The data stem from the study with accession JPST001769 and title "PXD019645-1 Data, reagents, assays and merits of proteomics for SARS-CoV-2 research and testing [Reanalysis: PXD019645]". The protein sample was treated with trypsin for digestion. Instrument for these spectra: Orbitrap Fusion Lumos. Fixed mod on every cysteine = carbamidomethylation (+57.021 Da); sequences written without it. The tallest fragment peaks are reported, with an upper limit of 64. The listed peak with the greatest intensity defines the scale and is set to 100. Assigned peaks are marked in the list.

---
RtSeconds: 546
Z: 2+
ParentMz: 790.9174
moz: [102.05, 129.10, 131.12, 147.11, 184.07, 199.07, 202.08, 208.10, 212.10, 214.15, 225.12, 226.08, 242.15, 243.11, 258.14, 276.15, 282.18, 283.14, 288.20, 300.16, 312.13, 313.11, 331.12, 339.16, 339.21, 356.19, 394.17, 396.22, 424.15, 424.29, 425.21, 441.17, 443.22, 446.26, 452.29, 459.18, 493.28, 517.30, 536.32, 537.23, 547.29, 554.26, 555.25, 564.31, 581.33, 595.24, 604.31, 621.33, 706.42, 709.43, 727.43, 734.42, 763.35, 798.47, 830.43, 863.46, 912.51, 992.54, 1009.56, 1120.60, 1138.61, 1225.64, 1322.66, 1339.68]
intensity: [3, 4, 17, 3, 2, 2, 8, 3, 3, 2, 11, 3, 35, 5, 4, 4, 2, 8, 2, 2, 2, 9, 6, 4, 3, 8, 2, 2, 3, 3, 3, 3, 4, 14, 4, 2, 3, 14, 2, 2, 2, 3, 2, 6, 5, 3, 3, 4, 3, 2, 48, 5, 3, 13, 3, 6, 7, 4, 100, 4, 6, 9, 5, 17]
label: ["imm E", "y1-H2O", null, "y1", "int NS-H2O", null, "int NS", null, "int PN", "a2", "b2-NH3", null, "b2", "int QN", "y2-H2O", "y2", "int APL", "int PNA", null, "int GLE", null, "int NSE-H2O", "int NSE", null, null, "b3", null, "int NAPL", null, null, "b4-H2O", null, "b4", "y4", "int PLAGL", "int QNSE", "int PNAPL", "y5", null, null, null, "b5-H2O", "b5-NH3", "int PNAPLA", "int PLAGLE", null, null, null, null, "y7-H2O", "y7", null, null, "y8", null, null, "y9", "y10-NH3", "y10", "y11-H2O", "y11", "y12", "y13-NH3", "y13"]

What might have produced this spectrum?
LQNSEPNAPLAGLEK
Chance of being right: 99%
Other candidates: none

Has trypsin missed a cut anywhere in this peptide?
Missed sites: 0.

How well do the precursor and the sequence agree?
Against the calculated m/z of 790.9176, the error is -0.2 ppm.